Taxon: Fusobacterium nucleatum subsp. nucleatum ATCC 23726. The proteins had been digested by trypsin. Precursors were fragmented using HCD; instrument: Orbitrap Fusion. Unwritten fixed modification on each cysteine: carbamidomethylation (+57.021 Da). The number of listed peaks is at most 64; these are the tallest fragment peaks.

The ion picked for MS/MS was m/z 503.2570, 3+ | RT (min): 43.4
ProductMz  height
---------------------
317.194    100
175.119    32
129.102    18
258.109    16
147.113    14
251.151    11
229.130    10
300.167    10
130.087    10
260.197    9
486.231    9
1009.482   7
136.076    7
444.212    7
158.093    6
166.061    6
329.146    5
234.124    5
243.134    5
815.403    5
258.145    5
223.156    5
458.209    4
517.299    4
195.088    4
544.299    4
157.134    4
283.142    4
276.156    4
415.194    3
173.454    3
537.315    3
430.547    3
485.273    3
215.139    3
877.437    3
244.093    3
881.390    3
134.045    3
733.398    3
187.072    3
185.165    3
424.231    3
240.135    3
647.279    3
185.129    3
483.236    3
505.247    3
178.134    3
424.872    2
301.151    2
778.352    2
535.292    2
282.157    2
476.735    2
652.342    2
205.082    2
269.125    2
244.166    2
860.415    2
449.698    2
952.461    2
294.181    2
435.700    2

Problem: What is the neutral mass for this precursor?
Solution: The calculation (m/z − 1.00728) × 3 returns 1506.749 Da.

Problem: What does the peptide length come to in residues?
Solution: Length: 13 residues.

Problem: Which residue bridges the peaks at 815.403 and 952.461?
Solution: A gap of 137.058 fits histidine (H), residue mass 137.059.

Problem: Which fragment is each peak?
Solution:
147.113 y1
537.315 y4
652.342 y5
815.403 y6
952.461 y7
476.735 y7(2+)
1009.482 y8
505.247 y8(2+)
185.129 b2
486.231 b9(2+)
129.102 y1-H2O
130.087 y1-NH3
157.134 a2
136.076 Y immonium

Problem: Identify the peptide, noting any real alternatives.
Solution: IANTVGHYDAYRK 90%

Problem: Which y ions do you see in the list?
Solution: y1, y4, y5, y6, y7 and y8.

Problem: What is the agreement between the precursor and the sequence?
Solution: From the calculated m/z, 503.2599, an error of -5.8 ppm follows.

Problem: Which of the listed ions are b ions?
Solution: b2 and b9.